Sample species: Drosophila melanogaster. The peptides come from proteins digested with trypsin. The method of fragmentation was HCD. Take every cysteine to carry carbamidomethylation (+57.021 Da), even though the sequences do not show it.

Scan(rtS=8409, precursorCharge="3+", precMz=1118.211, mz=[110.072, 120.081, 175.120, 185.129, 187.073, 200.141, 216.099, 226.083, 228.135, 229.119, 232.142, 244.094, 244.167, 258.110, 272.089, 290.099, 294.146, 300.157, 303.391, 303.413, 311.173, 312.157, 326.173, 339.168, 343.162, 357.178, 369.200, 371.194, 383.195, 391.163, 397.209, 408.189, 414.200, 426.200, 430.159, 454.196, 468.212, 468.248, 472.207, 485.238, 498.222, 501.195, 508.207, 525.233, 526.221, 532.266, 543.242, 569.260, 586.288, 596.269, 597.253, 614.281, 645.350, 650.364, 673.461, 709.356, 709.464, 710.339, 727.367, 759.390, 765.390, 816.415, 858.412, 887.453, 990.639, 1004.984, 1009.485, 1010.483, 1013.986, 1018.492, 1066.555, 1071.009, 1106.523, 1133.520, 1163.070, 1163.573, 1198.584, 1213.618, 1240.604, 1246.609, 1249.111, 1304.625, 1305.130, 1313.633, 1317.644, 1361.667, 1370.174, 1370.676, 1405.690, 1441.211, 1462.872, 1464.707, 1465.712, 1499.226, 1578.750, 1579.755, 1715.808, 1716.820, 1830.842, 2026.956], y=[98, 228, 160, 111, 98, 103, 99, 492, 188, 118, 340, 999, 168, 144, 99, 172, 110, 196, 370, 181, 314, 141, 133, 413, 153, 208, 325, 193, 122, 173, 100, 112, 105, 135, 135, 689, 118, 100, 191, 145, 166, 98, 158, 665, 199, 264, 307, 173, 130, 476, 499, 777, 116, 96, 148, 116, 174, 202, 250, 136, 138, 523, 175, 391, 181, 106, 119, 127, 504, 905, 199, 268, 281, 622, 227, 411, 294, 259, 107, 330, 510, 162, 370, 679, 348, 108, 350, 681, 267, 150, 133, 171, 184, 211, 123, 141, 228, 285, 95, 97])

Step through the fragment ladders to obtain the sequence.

With a charge of 3+, the precursor at m/z 1118.211 amounts to 3351.611 Da as a neutral molecule.

Reading from the C-terminal end, the y series starts at water plus a proton (19.018):
y1 175.120: +156.102 = R
y2 232.142: +57.022 = G
y3 369.200: +137.058 = H
y4 532.266: +163.066 = Y
y5 645.350: +113.084 = L/I
y6 759.390: +114.040 = N
y7 816.415: +57.025 = G
y8 887.453: +71.038 = A
y9 1018.492: +131.039 = M
y10 1133.520: +115.028 = D
y11 1246.609: +113.089 = L/I
y12 1317.644: +71.035 = A
y13 1464.707: +147.063 = F
y14 1578.750: +114.043 = N
y15 1715.808: +137.058 = H
y16 1830.842: +115.034 = D
y18 2026.956: +196.114 = a gap that fits P + V (order open)
Final y -> MH+: 1325.66 = a stretch that the mass alone does not identify

b series, read from the N-terminus, starting from a proton (1.007):
b2 244.094: +243.087 = a gap that fits D + Q, or E + N, or G + W (order open)
b3 357.178: +113.084 = L/I
b4 472.207: +115.029 = D
b5 543.242: +71.035 = A
b6 614.281: +71.039 = A
b7 727.367: +113.086 = L/I

The complement of y 2026.956 lies 599.30 from b 727.367: a stretch that the mass alone does not identify

Combined: {243.087}LDAAL{599.30}{196.114}DHNFALDMAGNLYHGR. These steps give only the mass of each gap. L is written for L/I.

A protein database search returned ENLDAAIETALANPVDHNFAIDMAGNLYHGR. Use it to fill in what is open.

243.087: EN, 243.086 by calculation
599.30: ETALAN, 599.291 by calculation
196.114: PV, 196.121 by calculation
Total: 3351.594 Da calculated, 3351.611 Da from the precursor.

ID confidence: near certain
Interpreted peaks: 175.120 = y1 | 232.142 = y2 | 369.200 = y3 | 532.266 = y4 | 645.350 = y5 | 759.390 = y6 | 816.415 = y7 | 887.453 = y8 | 1018.492 = y9 | 1133.520 = y10 | 1246.609 = y11 | 1317.644 = y12 | 1464.707 = y13 | 1578.750 = y14 | 1715.808 = y15 | 858.412 = y15++ | 1830.842 = y16 | 2026.956 = y18 | 1013.986 = y18++ | 1071.009 = y19++ | 1106.523 = y20++ | 1163.070 = y21++ | 1198.584 = y22++ | 1249.111 = y23++ | 1313.633 = y24++ | 1370.174 = y25++ | 1405.690 = y26++ | 1441.211 = y27++ | 244.094 = b2 | 357.178 = b3 | 472.207 = b4 | 543.242 = b5 | 614.281 = b6 | 727.367 = b7 | 1004.984 = y18-H2O++ | 1240.604 = y23-NH3++ | 1304.625 = y24-H2O++ | 1305.130 = y24-NH3++ | 1361.667 = y25-NH3++ | 226.083 = b2-H2O | 339.168 = b3-H2O | 454.196 = b4-H2O | 525.233 = b5-H2O | 526.221 = b5-NH3 | 596.269 = b6-H2O | 597.253 = b6-NH3 | 709.356 = b7-H2O | 710.339 = b7-NH3 | 1010.483 = b10-H2O | 1009.485 = b19-H2O++ | 216.099 = a2 | 586.288 = a6 | 185.129 = int. AI | 187.073 = int. DA | 200.141 = int. NL-CO | 228.135 = int. NL | 229.119 = int. LD | 258.110 = int. DAA | 300.157 = int. LDA | 311.173 = int. NPV | 312.157 = int. PVD | 343.162 = int. NLD | 371.194 = int. LDAA | 414.200 = int. NLDA | 426.200 = int. NPVD | 110.072 = Imm-H | 120.081 = Imm-F | 1163.573 = y21++ iso1 | 1370.676 = y25++ iso1 | 1465.712 = y13 iso1 | 1579.755 = y14 iso1 | 1716.820 = y15 iso1